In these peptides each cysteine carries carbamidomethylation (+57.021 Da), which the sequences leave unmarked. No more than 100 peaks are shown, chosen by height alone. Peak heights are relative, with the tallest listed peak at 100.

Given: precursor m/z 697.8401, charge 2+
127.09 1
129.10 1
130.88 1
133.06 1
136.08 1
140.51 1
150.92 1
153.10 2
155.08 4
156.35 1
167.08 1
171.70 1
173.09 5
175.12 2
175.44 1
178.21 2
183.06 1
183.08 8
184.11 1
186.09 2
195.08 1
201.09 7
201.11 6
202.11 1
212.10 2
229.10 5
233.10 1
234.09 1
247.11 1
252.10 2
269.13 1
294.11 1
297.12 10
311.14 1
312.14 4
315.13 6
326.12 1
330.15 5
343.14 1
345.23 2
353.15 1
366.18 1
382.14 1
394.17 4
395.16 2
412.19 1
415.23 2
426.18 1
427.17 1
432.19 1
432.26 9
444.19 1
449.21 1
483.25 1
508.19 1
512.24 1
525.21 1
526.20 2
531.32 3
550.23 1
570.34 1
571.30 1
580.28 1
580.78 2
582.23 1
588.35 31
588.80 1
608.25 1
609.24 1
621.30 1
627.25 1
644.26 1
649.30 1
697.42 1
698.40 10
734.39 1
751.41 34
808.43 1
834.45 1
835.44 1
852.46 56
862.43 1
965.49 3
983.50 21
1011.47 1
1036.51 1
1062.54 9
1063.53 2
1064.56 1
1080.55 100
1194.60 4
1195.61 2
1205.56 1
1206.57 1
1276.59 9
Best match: EANPMTYGVSGLR, 99%
Mods: none
Molecular formula: C59H95N17O20S
Monoisotopic mass: 1393.6660 Da
Precursor error: -0.3 ppm
Matched intensity: 86%
Bond coverage: 10 of 12
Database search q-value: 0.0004
Measured neutral mass: 1393.666 Da
Residues the ladder does not order: E1-A2, G11-L12
Labelled peaks: 136.08 (Y immonium) | 173.09 (a2) | 175.12 (y1) | 183.08 (b2-H2O) | 184.11 (internal NP-CO) | 186.09 (internal AN) | 201.09 (b2) | 201.11 (internal PM-CO) | 202.11 (internal PM-CO isotope) | 212.10 (internal NP) | 229.10 (internal PM) | 233.10 (internal MT) | 297.12 (b3-H2O) | 312.14 (internal PMT-H2O) | 315.13 (b3) | 330.15 (internal PMT) | 343.14 (internal NPM) | 345.23 (y3) | 394.17 (b4-H2O) | 395.16 (b4-NH3) | 412.19 (b4) | 415.23 (y4-NH3) | 432.26 (y4) | 483.25 (y9-H2O(2+)) | 525.21 (b5-H2O) | 526.20 (b5-NH3) | 531.32 (y5) | 550.23 (internal PMTYG) | 570.34 (y6-H2O) | 588.35 (y6) | 588.80 (y11-H2O(2+)) | 627.25 (b6-NH3) | 649.30 (internal PMTYGV) | 734.39 (y7-NH3) | 751.41 (y7) | 834.45 (y8-H2O) | 835.44 (y8-NH3) | 852.46 (y8) | 965.49 (y9-H2O) | 983.50 (y9) | 1062.54 (y10-H2O) | 1063.53 (y10-NH3) | 1080.55 (y10) | 1194.60 (y11)

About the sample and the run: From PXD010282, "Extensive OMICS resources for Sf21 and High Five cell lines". The study's record names Spodoptera frugiperda and Trichoplusia ni. Sample details: strain: High Five; material: cells; extract: tryptic peptides, high pH reversed-phase prefractionated; method: MaxQuant Andromeda peak list, HCD FTMS. The sample was digested using trypsin. Note that fragments of known charge are reported as if singly charged.